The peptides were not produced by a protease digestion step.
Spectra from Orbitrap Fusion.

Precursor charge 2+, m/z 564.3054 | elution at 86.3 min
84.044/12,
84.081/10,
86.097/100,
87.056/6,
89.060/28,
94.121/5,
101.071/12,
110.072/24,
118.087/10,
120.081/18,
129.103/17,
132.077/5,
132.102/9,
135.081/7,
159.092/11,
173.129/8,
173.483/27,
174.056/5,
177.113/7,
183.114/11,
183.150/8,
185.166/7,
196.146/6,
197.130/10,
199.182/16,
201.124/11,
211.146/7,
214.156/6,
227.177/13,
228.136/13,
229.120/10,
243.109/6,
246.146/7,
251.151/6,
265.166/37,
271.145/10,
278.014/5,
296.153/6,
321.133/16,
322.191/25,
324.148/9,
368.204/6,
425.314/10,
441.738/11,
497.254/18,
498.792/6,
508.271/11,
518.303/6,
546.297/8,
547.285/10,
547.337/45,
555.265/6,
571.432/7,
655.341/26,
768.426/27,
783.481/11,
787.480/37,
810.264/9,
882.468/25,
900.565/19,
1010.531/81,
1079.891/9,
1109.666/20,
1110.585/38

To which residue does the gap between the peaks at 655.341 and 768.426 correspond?
That is a gap of 113.085, so it matches leucine or isoleucine (L/I) (residue mass 113.084).

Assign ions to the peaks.
84.044 (immonium Q-NH3), 86.097 (immonium L/I), 87.056 (immonium N), 101.071 (immonium Q), 110.072 (immonium H), 118.087 (y1), 120.081 (immonium F), 159.092 (immonium W), 228.136 (y2-H2O), 229.120 (y2-NH3), 246.146 (y2), 322.191 (b3), 441.738 (b7(2+)), 497.254 (b8-NH3(2+)), 508.271 (b4), 655.341 (b5), 768.426 (b6), 882.468 (b7), 1010.531 (b8)

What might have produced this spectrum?
ALHWFLNQV [almost certain]

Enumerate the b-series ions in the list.
b3, b4, b5, b6, b7 and b8.

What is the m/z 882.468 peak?
mz=882.468; ion=b7; description=the first 7 residues (ALHWFLN), charge 1+

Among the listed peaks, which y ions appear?
y1 and y2.

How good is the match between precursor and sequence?
The calculated m/z equals 564.3035; accordingly, the error equals +3.4 ppm.